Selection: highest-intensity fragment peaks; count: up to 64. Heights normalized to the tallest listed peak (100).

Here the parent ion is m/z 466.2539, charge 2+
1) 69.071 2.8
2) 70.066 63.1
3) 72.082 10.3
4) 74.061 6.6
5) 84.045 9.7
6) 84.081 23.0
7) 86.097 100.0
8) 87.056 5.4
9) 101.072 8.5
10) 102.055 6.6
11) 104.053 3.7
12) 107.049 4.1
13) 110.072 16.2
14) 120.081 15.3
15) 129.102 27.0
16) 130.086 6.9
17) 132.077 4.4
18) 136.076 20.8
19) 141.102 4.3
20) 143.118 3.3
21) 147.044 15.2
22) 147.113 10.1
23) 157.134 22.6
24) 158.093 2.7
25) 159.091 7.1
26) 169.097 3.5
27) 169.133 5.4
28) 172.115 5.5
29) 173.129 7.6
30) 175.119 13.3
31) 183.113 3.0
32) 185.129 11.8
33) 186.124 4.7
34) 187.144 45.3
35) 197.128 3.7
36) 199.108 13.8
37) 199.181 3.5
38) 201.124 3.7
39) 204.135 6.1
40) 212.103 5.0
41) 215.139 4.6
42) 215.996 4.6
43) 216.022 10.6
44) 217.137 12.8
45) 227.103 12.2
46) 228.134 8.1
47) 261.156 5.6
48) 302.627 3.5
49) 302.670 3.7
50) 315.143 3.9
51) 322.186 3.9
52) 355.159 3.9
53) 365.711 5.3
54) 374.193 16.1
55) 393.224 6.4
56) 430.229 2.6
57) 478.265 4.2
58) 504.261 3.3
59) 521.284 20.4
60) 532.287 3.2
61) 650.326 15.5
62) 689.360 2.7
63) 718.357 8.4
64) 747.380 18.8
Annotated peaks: 175.119: y1, 322.186: y2, 393.224: y3, 521.284: y4, 650.326: y5, 747.380: y6, 374.193: y6++, 185.129: b2, 158.093: y1-NH3, 504.261: y4-NH3, 157.134: a2, 141.102: internal-AP-CO, 169.097: internal-AP, 199.108: internal-PE-CO, 227.103: internal-PE, 355.159: internal-PEQ, 70.066: Imm-P, 84.045: Imm-E-H2O, 86.097: Imm-L/I, 101.072: Imm-Q, 102.055: Imm-E, 120.081: Imm-F
Plausible peptides:
1. IAPEQAFR - firm
Formula: C42H66N12O12 | Monoisotopic mass: 930.4923 Da | Share of listed intensity explained: 52% | Backbone bonds with an ion: 6 of 7 | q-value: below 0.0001 | Species: Echinococcus multilocularis

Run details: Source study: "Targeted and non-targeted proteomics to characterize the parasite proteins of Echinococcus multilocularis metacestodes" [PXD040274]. organism=Echinococcus multilocularis. Experimental condition: material: metacestode vesicle tissue; method: nanoLC C18, Q Exactive, data-dependent label-free. Digest: trypsin. Precursor fragmentation: HCD.